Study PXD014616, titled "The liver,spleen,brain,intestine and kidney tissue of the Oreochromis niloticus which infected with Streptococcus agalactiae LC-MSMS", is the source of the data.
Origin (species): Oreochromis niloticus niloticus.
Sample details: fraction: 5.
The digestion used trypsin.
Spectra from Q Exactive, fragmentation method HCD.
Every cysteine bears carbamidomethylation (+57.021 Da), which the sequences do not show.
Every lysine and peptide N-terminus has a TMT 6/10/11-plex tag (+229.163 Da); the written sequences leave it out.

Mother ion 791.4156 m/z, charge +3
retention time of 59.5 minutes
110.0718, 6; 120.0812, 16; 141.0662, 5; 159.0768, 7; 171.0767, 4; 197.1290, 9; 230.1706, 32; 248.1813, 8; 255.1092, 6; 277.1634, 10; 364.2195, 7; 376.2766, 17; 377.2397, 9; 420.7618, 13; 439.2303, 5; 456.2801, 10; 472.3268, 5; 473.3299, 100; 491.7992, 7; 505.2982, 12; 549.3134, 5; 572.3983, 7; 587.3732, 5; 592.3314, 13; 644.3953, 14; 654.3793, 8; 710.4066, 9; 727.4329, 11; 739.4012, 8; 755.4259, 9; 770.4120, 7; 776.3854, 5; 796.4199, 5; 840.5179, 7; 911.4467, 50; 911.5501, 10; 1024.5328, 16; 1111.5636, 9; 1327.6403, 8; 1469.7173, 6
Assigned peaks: y1 = 376.28, y2 = 473.33, y3 = 587.37, y4 = 644.40, b1 = 377.24, b2 = 505.30, b3 = 592.33, b4 = 739.40, b5 = 796.42, b6 = 911.45, b7 = 1024.53, b8 = 1111.56, y5-CH4SO = 727.43, y6-CH4SO = 840.52, y7-CH4SO = 911.55, imm. F = 120.08, tag ion = 230.17
Putative peptide: FQSFGDLSTNAAIM[+15.9949]GNPK, 0.99
Mods: oxidation on M14 | Molecular formula: C99[13C]8H168N24[15N]2O32S | Theoretical neutral mass: 2371.2248 Da | Error: +0.1 ppm | Matched intensity: 67% | Protein's organism: Oreochromis niloticus | Cleavage: one end was not made by the enzyme | Stretches of unproven order: T9-M14